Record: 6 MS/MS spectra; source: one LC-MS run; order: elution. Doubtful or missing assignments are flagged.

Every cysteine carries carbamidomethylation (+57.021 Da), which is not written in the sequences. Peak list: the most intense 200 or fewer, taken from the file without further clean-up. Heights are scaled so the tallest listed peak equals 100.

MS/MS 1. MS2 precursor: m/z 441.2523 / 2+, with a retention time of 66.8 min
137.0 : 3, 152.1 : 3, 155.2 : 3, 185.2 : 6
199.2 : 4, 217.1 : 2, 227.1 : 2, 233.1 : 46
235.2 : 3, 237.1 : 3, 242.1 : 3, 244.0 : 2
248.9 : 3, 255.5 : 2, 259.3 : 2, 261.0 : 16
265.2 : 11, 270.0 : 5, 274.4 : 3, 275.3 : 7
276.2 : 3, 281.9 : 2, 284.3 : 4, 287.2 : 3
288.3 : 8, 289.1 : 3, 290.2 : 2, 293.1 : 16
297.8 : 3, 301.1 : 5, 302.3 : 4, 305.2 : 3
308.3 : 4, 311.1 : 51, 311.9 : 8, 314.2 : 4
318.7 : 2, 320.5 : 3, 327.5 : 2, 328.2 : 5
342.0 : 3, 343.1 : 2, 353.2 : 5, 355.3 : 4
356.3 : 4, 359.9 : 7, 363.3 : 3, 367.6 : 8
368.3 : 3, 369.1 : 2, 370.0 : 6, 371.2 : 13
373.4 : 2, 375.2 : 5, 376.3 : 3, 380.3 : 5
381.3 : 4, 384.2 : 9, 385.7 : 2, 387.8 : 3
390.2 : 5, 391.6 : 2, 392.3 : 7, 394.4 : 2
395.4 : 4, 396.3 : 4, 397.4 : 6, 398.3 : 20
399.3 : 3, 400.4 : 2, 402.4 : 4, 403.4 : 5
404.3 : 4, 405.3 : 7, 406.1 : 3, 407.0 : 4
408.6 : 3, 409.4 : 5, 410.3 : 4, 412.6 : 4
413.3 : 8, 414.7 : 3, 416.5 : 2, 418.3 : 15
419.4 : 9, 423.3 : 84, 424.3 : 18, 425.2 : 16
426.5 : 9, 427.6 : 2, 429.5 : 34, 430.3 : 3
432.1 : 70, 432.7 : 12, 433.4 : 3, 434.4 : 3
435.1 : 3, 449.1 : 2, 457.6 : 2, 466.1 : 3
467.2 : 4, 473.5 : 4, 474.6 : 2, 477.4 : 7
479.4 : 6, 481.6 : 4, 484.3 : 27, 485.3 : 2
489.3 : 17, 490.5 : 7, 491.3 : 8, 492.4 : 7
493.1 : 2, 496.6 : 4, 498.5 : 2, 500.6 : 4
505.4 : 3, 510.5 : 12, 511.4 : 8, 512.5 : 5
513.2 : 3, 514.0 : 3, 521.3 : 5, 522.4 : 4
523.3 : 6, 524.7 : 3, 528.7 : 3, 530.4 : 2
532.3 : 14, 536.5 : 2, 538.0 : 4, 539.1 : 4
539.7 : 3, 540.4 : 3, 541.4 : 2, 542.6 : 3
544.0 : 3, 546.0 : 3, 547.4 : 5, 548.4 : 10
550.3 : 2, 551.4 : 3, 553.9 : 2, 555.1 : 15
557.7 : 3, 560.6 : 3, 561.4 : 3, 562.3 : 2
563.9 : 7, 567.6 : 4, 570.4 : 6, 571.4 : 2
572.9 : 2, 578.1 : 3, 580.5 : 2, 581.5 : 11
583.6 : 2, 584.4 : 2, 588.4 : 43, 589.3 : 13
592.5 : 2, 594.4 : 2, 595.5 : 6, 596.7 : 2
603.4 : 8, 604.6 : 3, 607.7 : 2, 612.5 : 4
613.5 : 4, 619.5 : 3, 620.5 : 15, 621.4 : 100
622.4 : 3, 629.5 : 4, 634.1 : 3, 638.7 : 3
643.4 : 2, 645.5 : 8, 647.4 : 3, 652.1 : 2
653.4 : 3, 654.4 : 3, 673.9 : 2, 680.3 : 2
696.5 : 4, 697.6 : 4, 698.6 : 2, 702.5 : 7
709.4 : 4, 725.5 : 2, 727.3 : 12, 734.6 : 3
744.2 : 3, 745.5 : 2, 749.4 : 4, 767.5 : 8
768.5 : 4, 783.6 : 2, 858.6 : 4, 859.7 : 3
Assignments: 155.2 [y1] | 398.3 [y4] | 371.2 [b3] | 484.3 [b4] | 727.3 [b7] | 432.1 [prec-H2O^2+] | 399.3 [y4 13C] | 485.3 [b4 13C]
Top candidate: IAWIEGGK[Label:13C(6)15N(2)] (leaning)
Observed mass: 880.490 Da

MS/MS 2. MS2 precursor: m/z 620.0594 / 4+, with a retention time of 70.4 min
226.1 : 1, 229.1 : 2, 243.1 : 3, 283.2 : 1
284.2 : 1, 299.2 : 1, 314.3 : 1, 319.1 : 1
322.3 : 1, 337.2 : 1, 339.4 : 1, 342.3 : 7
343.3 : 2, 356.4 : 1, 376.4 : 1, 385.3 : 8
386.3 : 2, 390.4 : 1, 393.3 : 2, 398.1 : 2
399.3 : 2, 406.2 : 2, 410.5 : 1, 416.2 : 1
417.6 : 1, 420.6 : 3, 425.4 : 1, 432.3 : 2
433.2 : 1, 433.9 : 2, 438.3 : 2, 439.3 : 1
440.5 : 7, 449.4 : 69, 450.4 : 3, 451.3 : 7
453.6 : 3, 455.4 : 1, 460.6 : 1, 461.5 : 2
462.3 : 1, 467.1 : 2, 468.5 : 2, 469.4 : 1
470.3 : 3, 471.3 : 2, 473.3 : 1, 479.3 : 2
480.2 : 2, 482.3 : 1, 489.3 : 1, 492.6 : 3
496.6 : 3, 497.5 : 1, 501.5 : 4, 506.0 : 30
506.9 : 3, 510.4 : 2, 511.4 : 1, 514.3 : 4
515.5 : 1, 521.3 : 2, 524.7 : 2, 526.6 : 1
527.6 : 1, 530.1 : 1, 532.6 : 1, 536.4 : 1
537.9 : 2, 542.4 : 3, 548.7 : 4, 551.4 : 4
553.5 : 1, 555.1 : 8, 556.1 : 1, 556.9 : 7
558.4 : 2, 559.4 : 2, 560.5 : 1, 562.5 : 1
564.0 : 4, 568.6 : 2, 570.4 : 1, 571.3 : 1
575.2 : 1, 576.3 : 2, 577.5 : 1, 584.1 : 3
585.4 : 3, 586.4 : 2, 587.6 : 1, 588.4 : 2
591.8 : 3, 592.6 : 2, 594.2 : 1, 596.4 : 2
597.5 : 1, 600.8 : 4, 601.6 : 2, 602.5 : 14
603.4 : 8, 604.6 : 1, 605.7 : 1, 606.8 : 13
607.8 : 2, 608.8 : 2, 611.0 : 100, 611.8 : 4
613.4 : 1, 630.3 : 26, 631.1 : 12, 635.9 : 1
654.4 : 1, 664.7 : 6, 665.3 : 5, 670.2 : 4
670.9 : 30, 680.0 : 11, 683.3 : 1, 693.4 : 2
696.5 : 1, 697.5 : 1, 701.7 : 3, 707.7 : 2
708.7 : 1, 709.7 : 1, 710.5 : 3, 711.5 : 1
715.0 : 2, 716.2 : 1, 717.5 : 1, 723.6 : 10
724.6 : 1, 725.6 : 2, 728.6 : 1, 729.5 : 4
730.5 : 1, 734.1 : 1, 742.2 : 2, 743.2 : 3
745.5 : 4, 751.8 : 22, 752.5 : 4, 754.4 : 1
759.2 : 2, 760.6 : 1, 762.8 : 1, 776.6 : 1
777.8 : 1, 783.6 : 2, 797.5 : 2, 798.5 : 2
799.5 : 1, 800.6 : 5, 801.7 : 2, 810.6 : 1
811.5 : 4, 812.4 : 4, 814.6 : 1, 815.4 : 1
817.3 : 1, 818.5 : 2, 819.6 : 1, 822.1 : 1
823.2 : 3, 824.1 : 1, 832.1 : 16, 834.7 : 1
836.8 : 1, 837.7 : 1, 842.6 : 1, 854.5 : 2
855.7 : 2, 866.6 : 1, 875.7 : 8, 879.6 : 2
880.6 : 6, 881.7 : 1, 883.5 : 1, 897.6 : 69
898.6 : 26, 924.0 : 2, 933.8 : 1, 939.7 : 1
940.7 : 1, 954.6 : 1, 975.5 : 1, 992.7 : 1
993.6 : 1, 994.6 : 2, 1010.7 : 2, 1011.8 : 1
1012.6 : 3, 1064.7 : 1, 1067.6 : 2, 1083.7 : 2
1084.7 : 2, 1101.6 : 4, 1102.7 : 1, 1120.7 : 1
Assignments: 630.3 [y11^2+] | 680.0 [y12^2+] | 723.6 [y13^2+] | 751.8 [y14^2+] | 832.1 [y15^2+] | 555.1 [y15^3+] | 924.0 [y17^2+] | 670.9 [y18^3+ or y12-H2O^2+]
Top candidate: QPLEYPSCGSVFQR[Label:13C(6)15N(4)]PPGHFAGK[Label:13C(6)15N(2)] (confident)
Matched intensity: 15%; Taxon: Staphylococcus aureus; Observed mass: 2476.208 Da

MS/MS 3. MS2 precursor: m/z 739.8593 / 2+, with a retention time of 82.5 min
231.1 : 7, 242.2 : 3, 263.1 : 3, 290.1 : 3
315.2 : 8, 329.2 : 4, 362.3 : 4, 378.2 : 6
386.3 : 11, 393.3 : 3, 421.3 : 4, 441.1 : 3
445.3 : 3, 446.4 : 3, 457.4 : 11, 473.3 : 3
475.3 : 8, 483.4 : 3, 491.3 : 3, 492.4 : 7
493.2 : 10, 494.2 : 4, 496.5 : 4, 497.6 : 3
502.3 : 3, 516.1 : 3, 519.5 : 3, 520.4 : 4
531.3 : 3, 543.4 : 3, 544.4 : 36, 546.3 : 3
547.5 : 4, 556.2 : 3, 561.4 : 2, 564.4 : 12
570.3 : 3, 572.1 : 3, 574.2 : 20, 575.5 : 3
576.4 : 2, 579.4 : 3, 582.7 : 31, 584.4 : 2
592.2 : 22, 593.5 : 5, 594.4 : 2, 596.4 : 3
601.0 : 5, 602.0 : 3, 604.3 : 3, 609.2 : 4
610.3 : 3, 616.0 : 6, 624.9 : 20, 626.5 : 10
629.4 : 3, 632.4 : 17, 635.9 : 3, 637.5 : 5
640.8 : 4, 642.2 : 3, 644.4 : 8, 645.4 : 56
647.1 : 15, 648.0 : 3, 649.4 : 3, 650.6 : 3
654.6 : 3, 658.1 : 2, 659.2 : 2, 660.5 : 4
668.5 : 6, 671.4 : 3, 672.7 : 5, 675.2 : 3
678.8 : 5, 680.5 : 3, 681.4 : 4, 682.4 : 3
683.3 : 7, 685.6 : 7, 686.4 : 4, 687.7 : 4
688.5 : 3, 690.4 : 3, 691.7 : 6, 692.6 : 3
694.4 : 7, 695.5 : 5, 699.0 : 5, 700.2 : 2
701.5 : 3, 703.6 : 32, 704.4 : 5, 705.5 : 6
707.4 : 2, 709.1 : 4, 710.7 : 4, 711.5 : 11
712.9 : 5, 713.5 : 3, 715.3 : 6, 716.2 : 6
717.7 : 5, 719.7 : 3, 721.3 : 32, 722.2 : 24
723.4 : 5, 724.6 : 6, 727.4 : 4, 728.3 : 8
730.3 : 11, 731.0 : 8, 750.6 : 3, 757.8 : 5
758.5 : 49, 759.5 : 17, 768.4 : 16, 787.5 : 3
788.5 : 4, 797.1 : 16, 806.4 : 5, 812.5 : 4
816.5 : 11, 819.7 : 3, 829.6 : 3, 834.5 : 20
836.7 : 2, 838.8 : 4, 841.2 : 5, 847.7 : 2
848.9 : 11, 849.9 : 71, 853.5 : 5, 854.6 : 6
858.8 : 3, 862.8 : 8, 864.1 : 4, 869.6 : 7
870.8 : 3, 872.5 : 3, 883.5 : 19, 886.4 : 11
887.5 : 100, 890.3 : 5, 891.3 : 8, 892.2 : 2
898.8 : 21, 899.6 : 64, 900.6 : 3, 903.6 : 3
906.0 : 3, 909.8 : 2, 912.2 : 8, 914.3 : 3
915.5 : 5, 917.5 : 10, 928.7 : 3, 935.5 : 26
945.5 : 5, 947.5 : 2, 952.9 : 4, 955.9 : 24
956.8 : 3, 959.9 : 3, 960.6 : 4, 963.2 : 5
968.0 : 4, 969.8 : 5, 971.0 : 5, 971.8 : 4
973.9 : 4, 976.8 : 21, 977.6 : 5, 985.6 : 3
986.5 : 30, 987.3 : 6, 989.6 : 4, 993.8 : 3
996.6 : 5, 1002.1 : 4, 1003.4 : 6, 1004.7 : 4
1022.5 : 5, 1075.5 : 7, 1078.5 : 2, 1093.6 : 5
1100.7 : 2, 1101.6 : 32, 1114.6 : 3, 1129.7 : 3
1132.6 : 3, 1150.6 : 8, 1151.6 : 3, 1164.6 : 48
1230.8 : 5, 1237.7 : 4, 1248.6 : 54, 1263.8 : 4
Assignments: 242.2 [y2] | 329.2 [y3] | 386.3 [y4] | 457.4 [y5] | 544.4 [y6] | 645.4 [y7] | 758.5 [y8] | 887.5 [y9] | 986.5 [y10] | 1101.6 [y11] | 1248.6 [y12] | 624.9 [y12^2+] | 231.1 [b2] | 378.2 [b3] | 493.2 [b4] | 592.2 [b5] | 721.3 [b6] | 834.5 [b7] | 935.5 [b8] | 1022.5 [b9] | 1093.6 [b10] | 1150.6 [b11] | 1237.7 [b12] | 475.3 [b4-H2O] | 574.2 [b5-H2O] | 816.5 [b7-H2O] | 917.5 [b8-H2O] | 1075.5 [b10-H2O] | 1132.6 [b11-H2O] | 494.2 [b4 13C] | 759.5 [y8 13C] | 1151.6 [b11 13C]
Top candidate: TEFDVELTSAGSSK[Label:13C(6)15N(2)] (confident)
Matched intensity: 37%; Taxon: Staphylococcus aureus; Observed mass: 1477.704 Da

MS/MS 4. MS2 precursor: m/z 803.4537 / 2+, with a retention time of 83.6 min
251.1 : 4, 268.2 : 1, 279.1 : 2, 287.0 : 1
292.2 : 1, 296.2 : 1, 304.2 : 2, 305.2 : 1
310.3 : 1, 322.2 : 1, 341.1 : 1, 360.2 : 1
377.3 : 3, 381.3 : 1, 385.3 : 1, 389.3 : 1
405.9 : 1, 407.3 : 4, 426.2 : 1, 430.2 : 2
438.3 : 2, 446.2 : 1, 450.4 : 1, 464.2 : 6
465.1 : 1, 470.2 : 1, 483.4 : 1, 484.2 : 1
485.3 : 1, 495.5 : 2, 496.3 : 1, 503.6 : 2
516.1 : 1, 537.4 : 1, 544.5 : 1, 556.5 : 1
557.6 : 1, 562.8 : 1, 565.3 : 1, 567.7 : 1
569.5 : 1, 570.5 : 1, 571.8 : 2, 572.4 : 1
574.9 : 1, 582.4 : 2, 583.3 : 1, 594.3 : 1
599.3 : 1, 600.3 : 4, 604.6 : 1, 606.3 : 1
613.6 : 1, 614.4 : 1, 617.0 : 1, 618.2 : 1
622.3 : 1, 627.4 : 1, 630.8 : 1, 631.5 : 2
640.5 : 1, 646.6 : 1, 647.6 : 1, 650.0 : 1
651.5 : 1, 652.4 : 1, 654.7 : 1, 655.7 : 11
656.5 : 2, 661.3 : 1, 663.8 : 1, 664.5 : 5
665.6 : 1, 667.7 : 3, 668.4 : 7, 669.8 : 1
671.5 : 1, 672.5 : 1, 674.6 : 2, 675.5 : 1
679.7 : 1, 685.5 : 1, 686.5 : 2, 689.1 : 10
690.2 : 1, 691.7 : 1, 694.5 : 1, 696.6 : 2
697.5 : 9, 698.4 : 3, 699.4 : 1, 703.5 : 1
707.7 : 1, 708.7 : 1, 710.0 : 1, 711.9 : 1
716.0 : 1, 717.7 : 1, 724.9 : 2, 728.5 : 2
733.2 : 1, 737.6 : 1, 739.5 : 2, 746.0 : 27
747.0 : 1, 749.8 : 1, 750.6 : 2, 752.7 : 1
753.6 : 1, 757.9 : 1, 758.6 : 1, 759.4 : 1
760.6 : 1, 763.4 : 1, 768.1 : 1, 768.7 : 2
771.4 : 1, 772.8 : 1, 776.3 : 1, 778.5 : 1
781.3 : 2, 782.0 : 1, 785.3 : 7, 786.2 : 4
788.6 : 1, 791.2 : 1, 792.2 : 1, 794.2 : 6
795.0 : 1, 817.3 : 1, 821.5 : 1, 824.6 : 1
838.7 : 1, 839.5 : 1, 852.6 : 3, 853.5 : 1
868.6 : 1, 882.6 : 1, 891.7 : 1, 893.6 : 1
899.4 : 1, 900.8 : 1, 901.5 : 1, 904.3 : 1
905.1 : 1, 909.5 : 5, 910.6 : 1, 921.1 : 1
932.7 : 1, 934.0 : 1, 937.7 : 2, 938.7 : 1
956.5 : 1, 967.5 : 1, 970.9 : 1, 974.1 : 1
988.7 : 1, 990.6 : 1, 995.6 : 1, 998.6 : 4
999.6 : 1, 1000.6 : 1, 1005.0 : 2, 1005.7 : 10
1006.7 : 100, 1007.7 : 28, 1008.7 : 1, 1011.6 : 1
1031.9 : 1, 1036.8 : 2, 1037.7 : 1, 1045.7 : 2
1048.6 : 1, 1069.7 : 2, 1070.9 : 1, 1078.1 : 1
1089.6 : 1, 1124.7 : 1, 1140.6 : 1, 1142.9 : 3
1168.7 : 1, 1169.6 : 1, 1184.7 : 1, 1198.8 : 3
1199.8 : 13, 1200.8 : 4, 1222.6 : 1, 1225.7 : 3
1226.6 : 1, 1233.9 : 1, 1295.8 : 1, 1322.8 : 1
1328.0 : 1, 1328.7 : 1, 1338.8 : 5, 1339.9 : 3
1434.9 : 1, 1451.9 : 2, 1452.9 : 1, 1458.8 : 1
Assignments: 438.3 [y4] | 1006.7 [y9] | 1142.9 [y10] | 1199.8 [y11] | 664.5 [y12^2+] | 746.0 [y13^2+] | 407.3 [b3] | 464.2 [b4] | 600.3 [b5] | 909.5 [b8] | 1069.7 [b9] | 1225.7 [b11] | 1338.8 [b12] | 1451.9 [b13] | 251.1 [a2] | 697.5 [y6 or b6] | 465.1 [b4 13C] | 910.6 [b8 13C] | 1007.7 [y9 13C] | 1200.8 [y11 13C] | 1226.6 [b11 13C] | 1339.9 [b12 13C] | 1452.9 [b13 13C]
Top candidate: DYQGK[Label:13C(6)15N(2)]PLVCVGILK[Label:13C(6)15N(2)] (confident)
Matched intensity: 49%; Taxon: Staphylococcus aureus; Observed mass: 1604.893 Da

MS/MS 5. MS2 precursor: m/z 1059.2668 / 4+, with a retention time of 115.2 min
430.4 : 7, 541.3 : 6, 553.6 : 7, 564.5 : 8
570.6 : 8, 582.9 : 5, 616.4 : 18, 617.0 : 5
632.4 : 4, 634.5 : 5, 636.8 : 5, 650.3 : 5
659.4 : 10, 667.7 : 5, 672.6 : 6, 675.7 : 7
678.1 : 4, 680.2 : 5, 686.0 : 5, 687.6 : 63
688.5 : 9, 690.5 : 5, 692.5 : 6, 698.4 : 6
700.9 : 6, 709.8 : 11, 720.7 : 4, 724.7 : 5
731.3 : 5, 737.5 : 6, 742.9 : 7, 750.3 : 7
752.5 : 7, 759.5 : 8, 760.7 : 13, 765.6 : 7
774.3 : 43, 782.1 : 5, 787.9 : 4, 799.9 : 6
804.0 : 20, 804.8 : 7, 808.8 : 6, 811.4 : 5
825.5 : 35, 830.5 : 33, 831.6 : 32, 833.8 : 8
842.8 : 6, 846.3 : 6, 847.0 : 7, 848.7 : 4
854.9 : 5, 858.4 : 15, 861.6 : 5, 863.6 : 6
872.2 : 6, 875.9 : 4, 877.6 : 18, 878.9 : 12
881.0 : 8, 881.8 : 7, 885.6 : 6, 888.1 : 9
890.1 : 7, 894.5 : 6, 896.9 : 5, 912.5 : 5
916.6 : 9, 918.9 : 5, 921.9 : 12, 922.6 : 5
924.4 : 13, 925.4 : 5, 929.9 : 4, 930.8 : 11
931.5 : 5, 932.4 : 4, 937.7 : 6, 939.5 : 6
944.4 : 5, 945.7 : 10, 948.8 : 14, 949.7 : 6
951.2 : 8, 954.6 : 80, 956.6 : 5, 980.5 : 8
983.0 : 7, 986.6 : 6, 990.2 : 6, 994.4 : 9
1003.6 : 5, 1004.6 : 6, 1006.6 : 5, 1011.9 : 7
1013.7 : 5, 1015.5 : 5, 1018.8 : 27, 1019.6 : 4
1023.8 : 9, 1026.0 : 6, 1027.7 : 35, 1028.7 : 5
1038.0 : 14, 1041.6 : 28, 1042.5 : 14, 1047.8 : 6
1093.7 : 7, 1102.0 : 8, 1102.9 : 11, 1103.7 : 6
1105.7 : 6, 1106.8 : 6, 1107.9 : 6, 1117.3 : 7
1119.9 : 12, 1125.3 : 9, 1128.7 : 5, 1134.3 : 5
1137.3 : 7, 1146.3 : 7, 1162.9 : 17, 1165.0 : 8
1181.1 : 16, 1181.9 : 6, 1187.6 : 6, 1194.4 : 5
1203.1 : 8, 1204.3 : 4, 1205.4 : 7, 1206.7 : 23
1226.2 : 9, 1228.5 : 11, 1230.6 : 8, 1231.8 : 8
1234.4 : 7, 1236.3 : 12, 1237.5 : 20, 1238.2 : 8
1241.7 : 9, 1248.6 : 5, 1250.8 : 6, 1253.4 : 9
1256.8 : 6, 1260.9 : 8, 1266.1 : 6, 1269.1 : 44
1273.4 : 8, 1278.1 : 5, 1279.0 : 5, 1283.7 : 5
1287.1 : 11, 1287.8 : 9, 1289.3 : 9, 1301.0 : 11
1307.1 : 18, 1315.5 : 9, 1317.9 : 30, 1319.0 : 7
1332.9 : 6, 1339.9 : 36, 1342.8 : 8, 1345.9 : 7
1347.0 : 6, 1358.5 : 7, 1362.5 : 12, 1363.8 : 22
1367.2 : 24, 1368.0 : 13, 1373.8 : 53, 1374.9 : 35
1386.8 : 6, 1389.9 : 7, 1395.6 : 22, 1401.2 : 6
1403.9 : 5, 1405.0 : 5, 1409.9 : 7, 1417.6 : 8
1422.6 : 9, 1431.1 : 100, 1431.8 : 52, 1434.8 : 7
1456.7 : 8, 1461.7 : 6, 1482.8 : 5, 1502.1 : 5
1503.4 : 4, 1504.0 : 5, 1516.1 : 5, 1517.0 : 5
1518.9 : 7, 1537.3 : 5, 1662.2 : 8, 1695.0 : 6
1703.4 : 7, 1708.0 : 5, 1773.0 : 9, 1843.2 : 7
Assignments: 430.4 [y4] | 692.5 [y6] | 877.6 [y8] | 1373.8 [y13] | 687.6 [y13^2+] | 804.0 [b14^2+] | 1181.1 [b21^2+] | 1237.5 [b22^2+] | 825.5 [b22^3+] | 1287.1 [b23^2+] | 1367.2 [b24^2+] | 1395.6 [b25^2+] | 1431.1 [b26^2+] | 1269.1 [b35^3+] | 1339.9 [b37^3+] | 954.6 [b17^2+ or b26^3+] | 1374.9 [y13 13C]
Top candidate: HPDADKLN[Deamidated]VCQVDIGEDEPVQIVCGAPNVDAGQYVIVAK (leaning); alternatively HPDADKLNVCQ[Deamidated]VDIGEDEPVQIVCGAPNVDAGQYVIVAK (doubtful)
The site of the modification is ambiguous.
Observed mass: 4233.038 Da

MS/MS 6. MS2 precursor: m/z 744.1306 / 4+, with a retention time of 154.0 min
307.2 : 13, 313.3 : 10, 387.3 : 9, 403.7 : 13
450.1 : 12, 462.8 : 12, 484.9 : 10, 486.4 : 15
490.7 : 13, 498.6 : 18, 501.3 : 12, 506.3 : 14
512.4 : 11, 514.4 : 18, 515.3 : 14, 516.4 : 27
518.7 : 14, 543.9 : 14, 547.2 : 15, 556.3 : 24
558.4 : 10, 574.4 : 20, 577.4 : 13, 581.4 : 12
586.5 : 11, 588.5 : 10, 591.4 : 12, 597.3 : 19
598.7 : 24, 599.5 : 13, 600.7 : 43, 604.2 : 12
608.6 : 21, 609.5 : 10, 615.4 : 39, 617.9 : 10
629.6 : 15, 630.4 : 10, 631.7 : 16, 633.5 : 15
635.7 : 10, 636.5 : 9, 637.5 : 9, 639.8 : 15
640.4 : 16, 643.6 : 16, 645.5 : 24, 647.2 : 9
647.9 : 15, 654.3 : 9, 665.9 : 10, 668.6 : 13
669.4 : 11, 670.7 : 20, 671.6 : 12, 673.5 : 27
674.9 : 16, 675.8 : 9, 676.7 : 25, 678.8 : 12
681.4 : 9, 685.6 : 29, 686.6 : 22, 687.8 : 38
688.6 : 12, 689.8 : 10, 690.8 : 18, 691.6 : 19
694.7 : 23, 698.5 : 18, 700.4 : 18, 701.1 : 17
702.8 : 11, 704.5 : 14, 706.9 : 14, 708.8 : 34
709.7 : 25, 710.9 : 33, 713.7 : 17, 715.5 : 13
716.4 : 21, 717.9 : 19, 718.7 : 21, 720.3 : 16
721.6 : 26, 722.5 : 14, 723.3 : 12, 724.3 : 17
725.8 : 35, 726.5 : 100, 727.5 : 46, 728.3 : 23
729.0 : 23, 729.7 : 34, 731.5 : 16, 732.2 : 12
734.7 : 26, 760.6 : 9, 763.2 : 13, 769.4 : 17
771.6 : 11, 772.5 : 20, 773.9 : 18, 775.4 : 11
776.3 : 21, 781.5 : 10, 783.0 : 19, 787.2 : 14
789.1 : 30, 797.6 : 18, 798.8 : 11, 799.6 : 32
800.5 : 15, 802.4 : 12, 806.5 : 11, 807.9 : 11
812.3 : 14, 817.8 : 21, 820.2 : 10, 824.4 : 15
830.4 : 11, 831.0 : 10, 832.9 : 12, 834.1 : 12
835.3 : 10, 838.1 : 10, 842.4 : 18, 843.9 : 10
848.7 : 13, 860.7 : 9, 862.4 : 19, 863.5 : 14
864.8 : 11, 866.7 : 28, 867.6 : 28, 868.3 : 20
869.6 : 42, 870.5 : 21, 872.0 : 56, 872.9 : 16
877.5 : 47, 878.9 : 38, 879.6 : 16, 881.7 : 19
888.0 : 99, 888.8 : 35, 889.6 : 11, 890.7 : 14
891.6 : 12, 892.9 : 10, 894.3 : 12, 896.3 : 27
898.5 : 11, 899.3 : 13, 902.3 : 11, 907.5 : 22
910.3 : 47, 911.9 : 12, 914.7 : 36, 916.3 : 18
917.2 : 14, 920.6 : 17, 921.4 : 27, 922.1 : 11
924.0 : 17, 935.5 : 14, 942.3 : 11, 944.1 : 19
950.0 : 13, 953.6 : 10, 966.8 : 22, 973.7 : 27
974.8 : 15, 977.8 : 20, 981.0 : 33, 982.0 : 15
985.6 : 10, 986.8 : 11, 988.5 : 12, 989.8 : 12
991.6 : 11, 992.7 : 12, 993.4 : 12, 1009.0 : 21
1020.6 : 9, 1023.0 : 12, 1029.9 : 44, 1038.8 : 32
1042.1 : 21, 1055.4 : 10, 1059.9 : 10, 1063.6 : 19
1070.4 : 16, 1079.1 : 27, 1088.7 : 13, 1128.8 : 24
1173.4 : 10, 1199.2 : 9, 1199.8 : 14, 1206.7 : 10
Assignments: 387.3 [y3] | 776.3 [y6] | 1063.6 [y9] | 888.0 [y15^2+] | 981.0 [y17^2+] | 1038.8 [y18^2+] | 486.4 [b5] | 615.4 [b6] | 799.6 [b8] | 898.5 [b9] | 800.5 [b8 13C]
Top candidate: VTTAIEAIVDDAPIMEQIATDFLETTR[Label:13C(6)15N(4)] (confident)
Matched intensity: 9%; Taxon: Staphylococcus aureus; Observed mass: 2972.493 Da

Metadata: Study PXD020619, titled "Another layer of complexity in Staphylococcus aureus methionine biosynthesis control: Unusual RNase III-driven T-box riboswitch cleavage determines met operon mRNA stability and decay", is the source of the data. The sample is from Staphylococcus aureus subsp. aureus str. Newman. Proteolysis: trypsin. Tandem mass spectra were obtained by CID. Low-resolution MS/MS; allow 0.5 m/z on fragment masses.